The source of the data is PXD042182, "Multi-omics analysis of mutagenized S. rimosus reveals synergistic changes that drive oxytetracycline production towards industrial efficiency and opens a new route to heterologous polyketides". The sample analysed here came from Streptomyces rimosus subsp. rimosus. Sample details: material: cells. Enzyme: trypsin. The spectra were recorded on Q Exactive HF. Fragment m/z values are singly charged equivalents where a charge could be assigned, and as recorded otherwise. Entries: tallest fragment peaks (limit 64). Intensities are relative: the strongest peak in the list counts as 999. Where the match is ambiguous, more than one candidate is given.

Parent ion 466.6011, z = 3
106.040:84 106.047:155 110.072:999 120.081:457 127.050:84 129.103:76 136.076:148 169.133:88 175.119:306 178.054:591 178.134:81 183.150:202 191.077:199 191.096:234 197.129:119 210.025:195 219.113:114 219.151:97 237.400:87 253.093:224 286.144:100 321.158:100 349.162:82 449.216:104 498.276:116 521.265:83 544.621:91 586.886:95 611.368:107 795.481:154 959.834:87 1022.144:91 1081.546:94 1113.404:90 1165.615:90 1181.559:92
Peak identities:
ion	m/z
imm(H)	110.07
imm(F)	120.08
y1	175.12
b3	286.14
y4	498.28
y5	611.37
y7	795.48
Sequence: GDLAFVALLHSVR, probability 90%
Modified residues: none
Elemental formula: C64H104N18O17
Calculated monoisotopic mass: 1396.7827 Da
Precursor mass error: -0.9 ppm
Bonds covered: 5 of 12
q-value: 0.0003
Protein: Carminomycin 4-O-methyltransferase (dnrK, A0ABY3ZBH5)
Protein positions: 105-117
Precursor neutral mass: 1396.781 Da
Order taken from the database: G1-L3, A4-V6, A7-L8, H10-V12